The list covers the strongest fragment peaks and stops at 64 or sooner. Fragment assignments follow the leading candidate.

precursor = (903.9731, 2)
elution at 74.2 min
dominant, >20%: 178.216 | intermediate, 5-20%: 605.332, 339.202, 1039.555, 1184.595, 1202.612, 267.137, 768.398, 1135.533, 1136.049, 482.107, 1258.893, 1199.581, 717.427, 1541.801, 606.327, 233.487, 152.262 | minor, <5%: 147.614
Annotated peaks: 267.14 -> y_2, 605.33 -> y_5, 768.40 -> y_6, 1039.56 -> b_8, 1202.61 -> b_9, 1184.60 -> b_9-H2O, 339.20 -> int. PLQ
Leading candidate: QLK(+114.04)EAQVQYPLQTF
Assignment confidence: 60%
Precursor neutral mass: 1805.932 Da

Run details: The material is from Homo sapiens. Sample conditions: strain: HEK293T; material: cells; extract: K-ε-GG ubiquitin remnant peptide enrichment. The digesting enzyme was trypsin. MS2 spectra: HCD, acquired on Orbitrap Fusion Lumos.